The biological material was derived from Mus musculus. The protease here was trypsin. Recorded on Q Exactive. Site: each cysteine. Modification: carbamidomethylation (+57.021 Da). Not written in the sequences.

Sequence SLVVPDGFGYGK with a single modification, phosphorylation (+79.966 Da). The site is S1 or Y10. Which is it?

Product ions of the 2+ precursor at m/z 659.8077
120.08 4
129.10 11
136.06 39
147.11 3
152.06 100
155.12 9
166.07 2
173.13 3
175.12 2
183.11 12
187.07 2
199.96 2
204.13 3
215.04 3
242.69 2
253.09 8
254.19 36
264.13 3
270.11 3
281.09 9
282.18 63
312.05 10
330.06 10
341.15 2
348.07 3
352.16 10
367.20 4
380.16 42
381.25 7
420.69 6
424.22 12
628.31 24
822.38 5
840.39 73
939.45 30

The assignment to S1 agrees with b3 at 380.16, y8 at 840.39 and y9 at 939.45, while the assignment to Y10 does not. Site = S1; peptide = S[Phospho]LVVPDGFGYGK.

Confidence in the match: confident
Fragment assignments: 147.11 is y1 +K, 204.13 is y2 +G, 367.20 is y3 +Y, 424.22 is y4 +G, 628.31 is y6 +GF, 840.39 is y8 +PD, 420.69 is y8(2+), 939.45 is y9 +V, 281.09 is b2 +S[Phospho]L, 380.16 is b3 +V, 129.10 is y1-H2O, 822.38 is y8-H2O, 183.11 is b2-H3PO4, 282.18 is b3-H3PO4, 381.25 is b4-H3PO4, 253.09 is a2, 352.16 is a3, 270.11 is PDG internal, 120.08 is imm F